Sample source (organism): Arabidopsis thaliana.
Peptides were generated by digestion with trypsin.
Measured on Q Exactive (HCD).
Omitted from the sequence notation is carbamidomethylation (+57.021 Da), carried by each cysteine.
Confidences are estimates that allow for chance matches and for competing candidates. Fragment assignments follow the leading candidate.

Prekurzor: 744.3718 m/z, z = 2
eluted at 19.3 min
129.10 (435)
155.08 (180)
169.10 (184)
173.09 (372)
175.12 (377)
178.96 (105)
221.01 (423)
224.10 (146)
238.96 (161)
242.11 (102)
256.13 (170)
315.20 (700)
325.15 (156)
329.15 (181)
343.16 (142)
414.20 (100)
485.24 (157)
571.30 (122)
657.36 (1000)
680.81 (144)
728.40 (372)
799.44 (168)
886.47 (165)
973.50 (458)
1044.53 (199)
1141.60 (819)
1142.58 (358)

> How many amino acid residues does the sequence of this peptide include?
17 residues long.

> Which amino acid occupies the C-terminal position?
K = lysine.

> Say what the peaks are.
y3: 315.20
y7: 657.36
y8: 728.40
y9: 799.44
y10: 886.47
y11: 973.50
y12: 1044.53
y13: 1141.60
y13 2+: 571.30
b2: 173.09
y1-H2O: 129.10
b2-H2O: 155.08
b3-H2O: 242.11
b4-H2O: 329.15
int PA: 169.10
int SPA: 256.13
int PASSA: 414.20
int PASSAA: 485.24

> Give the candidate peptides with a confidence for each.
ATSSPASSAAPSSAPAK
Assignment confidence: 0.99
Other candidates: none